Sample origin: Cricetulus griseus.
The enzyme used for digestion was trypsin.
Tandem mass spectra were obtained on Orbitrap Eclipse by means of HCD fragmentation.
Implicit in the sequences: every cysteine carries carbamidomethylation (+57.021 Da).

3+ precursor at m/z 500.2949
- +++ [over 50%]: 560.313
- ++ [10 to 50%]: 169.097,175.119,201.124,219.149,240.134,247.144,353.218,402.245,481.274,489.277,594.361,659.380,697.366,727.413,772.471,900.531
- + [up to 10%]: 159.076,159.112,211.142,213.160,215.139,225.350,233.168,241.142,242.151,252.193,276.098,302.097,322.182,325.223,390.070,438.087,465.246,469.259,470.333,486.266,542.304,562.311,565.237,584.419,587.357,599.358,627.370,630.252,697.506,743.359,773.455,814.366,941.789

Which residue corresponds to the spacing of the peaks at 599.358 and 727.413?
The peaks are 128.055 apart, matching glutamine (Q) with residue mass 128.059.

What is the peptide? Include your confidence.
VFPAALQLVASGAVR, almost certain, 99%

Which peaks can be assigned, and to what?
560.313 [y6]; 659.380 [y7]; 219.149 [a2]; 489.277 [y5]; 481.274 [int(PAALQ)]; 594.361 [int(PAALQL)]; 402.245 [y4]; 772.471 [y8]; 240.134 [int(PAA)]; 169.097 [int(PA)]; 247.144 [b2]; 727.413 [b7]; 900.531 [y9]; 175.119 [y1]; 353.218 [int(PAAL)]; 542.304 [y6-H2O]; 599.358 [b6]; 242.151 [int(LQ)]; 486.266 [b5]; 213.160 [int(LV)]; 159.076 [int(AS)]